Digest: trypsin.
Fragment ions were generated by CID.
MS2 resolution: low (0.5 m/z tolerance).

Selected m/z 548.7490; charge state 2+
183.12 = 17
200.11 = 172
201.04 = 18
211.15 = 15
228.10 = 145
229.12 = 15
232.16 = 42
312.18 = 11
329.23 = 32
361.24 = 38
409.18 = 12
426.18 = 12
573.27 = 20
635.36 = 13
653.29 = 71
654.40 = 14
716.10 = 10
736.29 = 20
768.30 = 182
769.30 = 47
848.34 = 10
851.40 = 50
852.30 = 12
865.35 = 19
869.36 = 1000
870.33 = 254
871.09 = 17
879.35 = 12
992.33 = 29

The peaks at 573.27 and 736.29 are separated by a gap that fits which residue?
The separation is 163.02, consistent with tyrosine (Y) at residue mass 163.06.

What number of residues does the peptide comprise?
9 residues in total.

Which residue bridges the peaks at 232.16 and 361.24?
The step is 129.08; glutamate (E) has residue mass 129.04 and matches it.

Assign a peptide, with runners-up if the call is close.
1. NITDEYEGR (confidence 0.99)

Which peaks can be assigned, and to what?
200.11 [a2] | 211.15 [b2-NH3] | 228.10 [b2] | 232.16 [y2] | 312.18 [b3-NH3] | 329.23 [b3] | 361.24 [y3] | 426.18 [b4-H2O] | 573.27 [b5] | 653.29 [y5] | 654.40 [y5 isotope] | 736.29 [b6] | 768.30 [y6] | 769.30 [y6 isotope] | 851.40 [y7-H2O] | 865.35 [b7] | 869.36 [y7] | 870.33 [y7 isotope]

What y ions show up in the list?
y2, y3, y5, y6 and y7.